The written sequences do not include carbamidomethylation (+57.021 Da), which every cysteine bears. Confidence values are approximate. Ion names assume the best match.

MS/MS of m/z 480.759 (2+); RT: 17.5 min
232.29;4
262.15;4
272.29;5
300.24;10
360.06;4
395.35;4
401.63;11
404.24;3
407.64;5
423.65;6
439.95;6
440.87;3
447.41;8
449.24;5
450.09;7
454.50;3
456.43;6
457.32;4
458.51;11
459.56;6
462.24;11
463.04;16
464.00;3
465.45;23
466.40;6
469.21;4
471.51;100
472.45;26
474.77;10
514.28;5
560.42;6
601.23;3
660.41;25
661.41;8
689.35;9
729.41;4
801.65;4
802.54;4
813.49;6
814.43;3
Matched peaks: 232.29: y2 +GR; 447.41: y4 +SQ; 560.42: y5 +L; 689.35: y6 +E; 802.54: y7 +I; 272.29: b3 +SAI; 514.28: b5 +EL; 729.41: b7 +SQ; 471.51: p-H2O++
Candidate peptides: {"SAIELSQGR": 0.99}
Cleavages seen: 5 of 8 | Residues whose order the peaks leave open: S1-A2, S6-Q7, G8-R9

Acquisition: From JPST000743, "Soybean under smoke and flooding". Sample details: organism: Glycine max. Proteolysis was carried out with trypsin. Mass spectrometer used: LTQ Orbitrap. Fragment masses are of low resolution, good to about 0.5 m/z.